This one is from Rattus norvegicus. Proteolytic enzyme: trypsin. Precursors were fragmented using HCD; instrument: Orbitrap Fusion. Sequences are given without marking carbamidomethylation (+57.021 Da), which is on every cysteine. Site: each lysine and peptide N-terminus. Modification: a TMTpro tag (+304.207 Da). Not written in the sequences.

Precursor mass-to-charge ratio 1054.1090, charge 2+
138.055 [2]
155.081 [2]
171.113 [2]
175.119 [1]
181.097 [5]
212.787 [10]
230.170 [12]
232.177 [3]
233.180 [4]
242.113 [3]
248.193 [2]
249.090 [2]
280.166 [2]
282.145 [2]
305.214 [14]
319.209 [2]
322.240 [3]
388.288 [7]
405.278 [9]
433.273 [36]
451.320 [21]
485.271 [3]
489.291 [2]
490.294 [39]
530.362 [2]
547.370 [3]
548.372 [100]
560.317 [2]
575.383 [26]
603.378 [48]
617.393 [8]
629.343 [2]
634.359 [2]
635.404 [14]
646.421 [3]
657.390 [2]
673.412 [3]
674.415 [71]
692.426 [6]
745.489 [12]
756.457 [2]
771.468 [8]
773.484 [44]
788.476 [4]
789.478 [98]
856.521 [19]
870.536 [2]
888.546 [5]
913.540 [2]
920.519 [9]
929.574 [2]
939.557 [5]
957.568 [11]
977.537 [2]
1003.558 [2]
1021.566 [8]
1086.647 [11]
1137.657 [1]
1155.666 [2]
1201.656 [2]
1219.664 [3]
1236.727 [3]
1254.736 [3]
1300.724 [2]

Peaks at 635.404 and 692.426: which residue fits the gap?
The spacing comes out at 57.022. That corresponds to glycine (G), residue mass 57.021.

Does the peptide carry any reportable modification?
Yes, the following: oxidation on M6.

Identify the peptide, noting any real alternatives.
1. QGIAVM[Oxidation]TPTVPGSPK | 99%

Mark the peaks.
155.08 [internal-PG], 171.11 [internal-GI], 242.11 [internal-PGS], 249.09 [internal-M[Oxidation]T], 305.21 [intact tag], 405.28 [a1], 433.27 [b1], 451.32 [y1], 490.29 [b2], 530.36 [y2-H2O], 548.37 [y2], 575.38 [a3], 603.38 [b3], 617.39 [y3-H2O], 635.40 [y3], 646.42 [a4], 657.39 [b4-NH3], 674.42 [b4], 692.43 [y4], 745.49 [a5], 756.46 [b5-NH3], 771.47 [y5-H2O], 773.48 [b5], 789.48 [y5], 856.52 [b6-CH4SO], 870.54 [y6-H2O], 888.55 [y6], 920.52 [b6], 957.57 [b7-CH4SO], 1003.56 [b7-H2O], 1021.57 [b7], 1086.65 [y8], 1155.67 [b9-CH4SO], 1201.66 [b9-H2O], 1219.66 [b9], 1254.74 [b10-CH4SO], 1300.72 [b10-H2O]

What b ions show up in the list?
b1, b2, b3, b4, b5, b6, b7 and b9.